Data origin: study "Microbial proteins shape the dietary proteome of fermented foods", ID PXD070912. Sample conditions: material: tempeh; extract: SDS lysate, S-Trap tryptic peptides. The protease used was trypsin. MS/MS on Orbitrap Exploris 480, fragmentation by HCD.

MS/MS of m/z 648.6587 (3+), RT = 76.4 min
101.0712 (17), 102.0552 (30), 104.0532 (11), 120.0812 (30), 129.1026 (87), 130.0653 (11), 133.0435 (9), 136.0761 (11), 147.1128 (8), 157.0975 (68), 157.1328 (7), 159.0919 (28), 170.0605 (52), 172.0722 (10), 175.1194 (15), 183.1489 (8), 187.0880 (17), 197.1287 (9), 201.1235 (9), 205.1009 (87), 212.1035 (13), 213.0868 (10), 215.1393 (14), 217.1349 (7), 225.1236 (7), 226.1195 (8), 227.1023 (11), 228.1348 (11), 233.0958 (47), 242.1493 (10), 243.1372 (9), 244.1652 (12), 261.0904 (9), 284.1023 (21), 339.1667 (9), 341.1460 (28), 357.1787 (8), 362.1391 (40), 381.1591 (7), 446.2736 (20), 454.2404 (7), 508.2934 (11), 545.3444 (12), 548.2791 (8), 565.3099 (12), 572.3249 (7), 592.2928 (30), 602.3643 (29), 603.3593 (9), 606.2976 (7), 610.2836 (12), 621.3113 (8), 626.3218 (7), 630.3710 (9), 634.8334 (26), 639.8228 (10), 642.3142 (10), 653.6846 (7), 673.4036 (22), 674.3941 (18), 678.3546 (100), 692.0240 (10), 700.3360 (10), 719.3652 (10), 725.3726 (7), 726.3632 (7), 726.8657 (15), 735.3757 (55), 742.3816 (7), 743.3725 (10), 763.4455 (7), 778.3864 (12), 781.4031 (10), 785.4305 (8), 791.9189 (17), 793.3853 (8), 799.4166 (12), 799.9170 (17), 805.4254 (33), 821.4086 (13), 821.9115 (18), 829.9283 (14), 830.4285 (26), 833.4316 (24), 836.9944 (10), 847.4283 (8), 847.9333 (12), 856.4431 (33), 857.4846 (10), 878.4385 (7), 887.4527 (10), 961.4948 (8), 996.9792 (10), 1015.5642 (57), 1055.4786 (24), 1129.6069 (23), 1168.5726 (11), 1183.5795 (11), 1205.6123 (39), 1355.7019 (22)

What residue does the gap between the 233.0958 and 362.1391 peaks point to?
The match is glutamate (E): gap 129.0433, residue mass 129.0426.

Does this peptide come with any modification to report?
No, none to report.

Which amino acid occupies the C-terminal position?
Lysine, K.

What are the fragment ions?
147.1128 -> y1+, 545.3444 -> y4+, 805.4254 -> y6+, 1015.5642 -> y8+, 1129.6069 -> y9+, 565.3099 -> y9++, 1355.7019 -> y11+, 678.3546 -> y11++, 735.3757 -> y12++, 791.9189 -> y13++, 856.4431 -> y14++, 233.0958 -> b2+, 362.1391 -> b3+, 129.1026 -> y1-H2O+, 621.3113 -> y10-NH3++, 726.8657 -> y12-NH3++, 847.4283 -> y14-H2O++, 847.9333 -> y14-NH3++, 205.1009 -> a2+, 339.1667 -> int EIN-H2O, 341.1460 -> int NPE, 357.1787 -> int EIN, 102.0552 -> immonium E, 104.0532 -> immonium M

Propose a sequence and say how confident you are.
#1 TMEINPENPIMEELRK (firm)

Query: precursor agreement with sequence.
The calculated m/z is 648.6570, so the error is +2.6 ppm.